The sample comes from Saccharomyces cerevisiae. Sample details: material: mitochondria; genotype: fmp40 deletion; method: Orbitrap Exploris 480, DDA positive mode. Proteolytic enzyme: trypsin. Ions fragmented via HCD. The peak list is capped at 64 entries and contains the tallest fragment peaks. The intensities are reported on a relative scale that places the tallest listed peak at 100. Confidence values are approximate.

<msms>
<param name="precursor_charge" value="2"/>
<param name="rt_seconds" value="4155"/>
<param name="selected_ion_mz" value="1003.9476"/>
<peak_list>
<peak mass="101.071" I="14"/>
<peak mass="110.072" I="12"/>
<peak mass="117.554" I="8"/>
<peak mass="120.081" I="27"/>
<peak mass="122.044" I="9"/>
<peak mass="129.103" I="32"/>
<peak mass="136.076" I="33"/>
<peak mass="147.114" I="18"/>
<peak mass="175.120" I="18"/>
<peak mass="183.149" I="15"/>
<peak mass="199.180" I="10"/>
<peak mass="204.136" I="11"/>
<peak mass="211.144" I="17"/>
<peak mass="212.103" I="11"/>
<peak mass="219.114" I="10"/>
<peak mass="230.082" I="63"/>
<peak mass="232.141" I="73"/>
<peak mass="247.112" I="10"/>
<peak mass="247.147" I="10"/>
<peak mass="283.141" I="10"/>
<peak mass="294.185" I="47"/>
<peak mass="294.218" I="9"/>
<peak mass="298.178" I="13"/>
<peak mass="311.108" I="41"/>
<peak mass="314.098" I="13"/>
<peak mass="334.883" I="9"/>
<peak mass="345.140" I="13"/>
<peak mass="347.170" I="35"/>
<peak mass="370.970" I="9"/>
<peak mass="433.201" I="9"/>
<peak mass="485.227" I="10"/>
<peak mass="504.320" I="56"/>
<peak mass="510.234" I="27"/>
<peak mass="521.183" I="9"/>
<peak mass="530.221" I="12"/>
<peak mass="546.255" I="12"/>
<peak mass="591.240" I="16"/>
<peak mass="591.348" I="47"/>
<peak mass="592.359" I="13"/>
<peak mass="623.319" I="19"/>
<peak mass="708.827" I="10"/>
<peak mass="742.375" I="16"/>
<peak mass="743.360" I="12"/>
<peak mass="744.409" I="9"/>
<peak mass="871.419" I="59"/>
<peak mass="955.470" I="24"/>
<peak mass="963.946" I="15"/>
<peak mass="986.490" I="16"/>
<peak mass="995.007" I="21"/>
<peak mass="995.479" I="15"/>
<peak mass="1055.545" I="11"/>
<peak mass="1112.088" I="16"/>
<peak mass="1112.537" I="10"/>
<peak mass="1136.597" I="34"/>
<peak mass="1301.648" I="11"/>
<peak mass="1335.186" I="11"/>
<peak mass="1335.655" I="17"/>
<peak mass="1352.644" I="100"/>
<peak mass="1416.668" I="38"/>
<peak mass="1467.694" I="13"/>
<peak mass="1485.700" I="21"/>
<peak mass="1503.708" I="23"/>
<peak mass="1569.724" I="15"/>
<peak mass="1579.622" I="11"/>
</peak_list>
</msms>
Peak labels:
101.071,immonium Q
120.081,immonium F
136.076,immonium Y
175.120,y1+
232.141,y2+
311.108,b2+
345.140,int(QTD)
347.170,y3+
510.234,y4+
623.319,y5+
955.470,y8+
1352.644,y11+
Candidate: YM(ox)QTDPNWANFLYN(deam)GR - near certain, 99%
Mods: oxidation on M2 and deamidation on N14 | Formula: C90H123N23O28S | Theoretical neutral mass: 2005.8629 Da | Matched intensity: 31% | Cleavages seen: 8 of 15 | Organism: Saccharomyces cerevisiae